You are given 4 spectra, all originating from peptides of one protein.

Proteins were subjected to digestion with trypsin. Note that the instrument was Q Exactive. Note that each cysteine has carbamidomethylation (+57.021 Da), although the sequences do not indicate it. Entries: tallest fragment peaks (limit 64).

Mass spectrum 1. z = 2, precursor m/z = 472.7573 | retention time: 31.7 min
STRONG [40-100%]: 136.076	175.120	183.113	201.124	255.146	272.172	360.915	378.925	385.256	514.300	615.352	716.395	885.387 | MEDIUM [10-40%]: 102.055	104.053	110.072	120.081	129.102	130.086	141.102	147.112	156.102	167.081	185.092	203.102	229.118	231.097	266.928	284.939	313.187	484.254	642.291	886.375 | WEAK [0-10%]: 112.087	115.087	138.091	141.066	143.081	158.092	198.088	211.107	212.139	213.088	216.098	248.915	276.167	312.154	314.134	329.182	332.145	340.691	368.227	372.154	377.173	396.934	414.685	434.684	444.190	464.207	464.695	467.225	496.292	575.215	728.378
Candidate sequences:
#1 EVTTELPR	secure, 99%
Peak assignments:
mz,ion
201.124,a2
716.395,y6
175.120,y1
272.172,y2
255.146,y2-NH3
385.256,y3
615.352,y5
514.300,y4
102.055,a1
229.118,b2
158.092,y1-NH3
112.087,Imm-R-NH3
496.292,y4-H2O
211.107,b2-H2O
314.134,int. TTE-H2O
312.154,b3-H2O
368.227,y3-NH3
332.145,int. TTE

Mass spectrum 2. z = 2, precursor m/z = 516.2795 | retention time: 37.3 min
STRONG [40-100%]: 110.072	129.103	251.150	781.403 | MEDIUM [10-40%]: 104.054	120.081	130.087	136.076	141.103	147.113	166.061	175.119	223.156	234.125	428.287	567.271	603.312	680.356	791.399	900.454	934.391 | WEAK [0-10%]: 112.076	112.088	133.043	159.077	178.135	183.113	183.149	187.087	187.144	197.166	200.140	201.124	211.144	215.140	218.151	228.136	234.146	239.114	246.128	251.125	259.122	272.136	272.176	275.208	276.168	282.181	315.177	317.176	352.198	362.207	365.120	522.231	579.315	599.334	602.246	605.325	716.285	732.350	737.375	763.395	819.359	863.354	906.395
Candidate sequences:
#1 LHTLFMNR	secure, 99%
Peak assignments:
mz,ion
110.072,Imm-H
781.403,y6
251.150,b2
680.356,y5
900.454,y7-H2O
120.081,Imm-F
104.054,Imm-M
175.119,y1
223.156,a2
567.271,y4
272.136,y2-NH3
215.140,int. TL
239.114,int. HT
362.207,int. TLF
763.395,y6-H2O
187.144,int. TL-CO
112.088,Imm-R-NH3
352.198,b3

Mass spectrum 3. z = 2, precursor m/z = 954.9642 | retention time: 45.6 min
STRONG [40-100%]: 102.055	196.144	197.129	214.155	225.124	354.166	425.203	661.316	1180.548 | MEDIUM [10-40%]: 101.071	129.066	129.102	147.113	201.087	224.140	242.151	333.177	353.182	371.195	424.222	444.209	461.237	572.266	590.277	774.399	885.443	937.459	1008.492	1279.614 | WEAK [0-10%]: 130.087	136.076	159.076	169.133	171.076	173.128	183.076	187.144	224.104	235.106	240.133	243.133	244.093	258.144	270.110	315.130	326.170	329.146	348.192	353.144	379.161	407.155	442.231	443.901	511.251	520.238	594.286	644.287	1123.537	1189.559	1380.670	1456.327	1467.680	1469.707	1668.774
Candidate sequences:
#1 QIEASTVGDAYIAEQGEK	secure, 99%
Peak assignments:
mz,ion
214.155,a2
661.316,y6
1180.548,y11
354.166,b3-NH3
102.055,Imm-E
225.124,b2-NH3
425.203,b4-NH3
461.237,y4
590.277,y5
224.140,b2-H2O
774.399,y7
444.209,y4-NH3
937.459,y8
242.151,b2
101.071,a1
1008.492,y9
129.102,y1-H2O
201.087,int. EA
353.182,b3-H2O
1279.614,y12
371.195,b3
424.222,b4-H2O
333.177,y3
147.113,y1
572.266,y5-H2O
407.155,int. GDAY
136.076,Imm-Y
1467.680,y14
258.144,y2-H2O
1123.537,y10
442.231,b4
315.130,int. EQG
1380.670,y13
130.087,y1-NH3
244.093,int. GDA
511.251,b5-H2O
243.133,int. IE
183.076,int. EA-H2O
235.106,int. AY
644.287,y6-NH3
159.076,int. AS
348.192,int. AYI
329.146,int. AEQ

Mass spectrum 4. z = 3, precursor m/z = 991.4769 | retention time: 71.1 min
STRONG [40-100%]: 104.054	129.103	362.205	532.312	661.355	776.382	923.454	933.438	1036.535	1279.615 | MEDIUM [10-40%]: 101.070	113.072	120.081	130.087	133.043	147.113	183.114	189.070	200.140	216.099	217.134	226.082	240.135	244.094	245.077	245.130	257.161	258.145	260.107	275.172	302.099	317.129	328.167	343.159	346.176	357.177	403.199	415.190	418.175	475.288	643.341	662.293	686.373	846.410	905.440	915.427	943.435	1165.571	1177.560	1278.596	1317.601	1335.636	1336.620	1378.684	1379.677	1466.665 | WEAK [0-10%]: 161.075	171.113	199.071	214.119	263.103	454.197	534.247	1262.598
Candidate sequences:
#1 KLDESLCSPFTGMQVNELFDEGLSQK	secure, 99%
Peak assignments:
mz,ion
923.454,y8
1279.615,y11
362.205,y3
933.438,b8
532.312,y5
776.382,y7
1036.535,y9
129.103,y1-H2O
104.054,Imm-M
661.355,y6
120.081,Imm-F
101.070,Imm-Q
217.134,int. PF-CO
328.167,int. PFT-H2O
915.427,b8-H2O
147.113,y1
686.373,b6
244.094,int. NE
1317.601,b12-H2O
258.145,y2-NH3
216.099,int. SQ
1335.636,b12
846.410,b7
1177.560,b10
1379.677,y12 13C
275.172,y2
357.177,int. NEL
302.099,int. DEG
1378.684,y12
260.107,int. MQ
189.070,int. GM
1165.571,y10
346.176,int. PFT
133.043,Imm-C(cam)
1466.665,b13
317.129,int. GMQ
475.288,y4
130.087,y1-NH3
245.130,int. PF
257.161,y2-H2O
418.175,int. TGMQ
1278.596,b11
245.077,int. DE
643.341,y6-H2O
226.082,int. NE-H2O
415.190,b7-NH3 2+
905.440,y8-H2O
403.199,int. PFTG
161.075,int. GM-CO
214.119,int. VN
263.103,int. FD
171.113,int. GL
1262.598,y11-NH3

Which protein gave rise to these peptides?
Electron transport complex, RnfABCDGE type, G subunit (rnfG, A0A0B7GRV7, Treponema phagedenis).

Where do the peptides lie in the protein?
EVTTELPR (57-64), QIEASTVGDAYIAEQGEK (65-82), KLDESLCSPFTGMQVNELFDEGLSQK (298-323), LHTLFMNR (371-378).

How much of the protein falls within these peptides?
The covered part amounts to 60 of 379 residues (16%).